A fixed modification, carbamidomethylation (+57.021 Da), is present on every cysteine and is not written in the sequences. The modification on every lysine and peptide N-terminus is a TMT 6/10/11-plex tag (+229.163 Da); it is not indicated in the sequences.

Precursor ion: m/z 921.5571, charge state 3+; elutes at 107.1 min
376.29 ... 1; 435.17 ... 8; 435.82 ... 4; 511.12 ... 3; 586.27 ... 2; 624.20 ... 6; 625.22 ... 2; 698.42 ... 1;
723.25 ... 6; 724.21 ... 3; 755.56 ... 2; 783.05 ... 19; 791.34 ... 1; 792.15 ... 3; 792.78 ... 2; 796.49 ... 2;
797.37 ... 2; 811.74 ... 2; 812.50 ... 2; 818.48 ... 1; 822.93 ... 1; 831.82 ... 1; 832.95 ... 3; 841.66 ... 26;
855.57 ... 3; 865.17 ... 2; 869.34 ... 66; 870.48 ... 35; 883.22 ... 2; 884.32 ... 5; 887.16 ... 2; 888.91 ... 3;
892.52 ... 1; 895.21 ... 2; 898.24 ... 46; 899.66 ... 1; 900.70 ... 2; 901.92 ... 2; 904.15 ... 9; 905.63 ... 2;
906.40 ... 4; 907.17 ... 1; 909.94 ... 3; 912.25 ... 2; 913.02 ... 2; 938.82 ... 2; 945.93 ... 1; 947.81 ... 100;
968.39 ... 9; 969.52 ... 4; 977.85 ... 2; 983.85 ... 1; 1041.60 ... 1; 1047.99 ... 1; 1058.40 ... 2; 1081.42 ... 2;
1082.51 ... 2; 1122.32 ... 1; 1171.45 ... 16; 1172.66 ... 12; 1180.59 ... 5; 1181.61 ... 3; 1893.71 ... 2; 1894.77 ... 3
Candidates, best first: {"LQW[Dioxidation]QLQIPGGTVVLVPPVLSK": 0.35}
Precursor neutral mass: 2761.649 Da
Fragment ions:
ion	m/z
y6²⁺	435.17
b12-H2O²⁺	783.05
b12²⁺	792.15
b13²⁺	841.66
y6	869.34
y6 isotope	870.48
b14-H2O²⁺	888.91
b14²⁺	898.24
b15²⁺	947.81
y7	968.39
y7 isotope	969.52
y8	1081.42
y8 isotope	1082.51
b7	1171.45
y9	1180.59
y9 isotope	1181.61

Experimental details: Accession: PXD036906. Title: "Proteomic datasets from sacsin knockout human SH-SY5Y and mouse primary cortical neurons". Sample: Mus musculus. Proteolytic enzyme: trypsin. Fragmentation method: CID. Fragment tolerance: 0.5 m/z.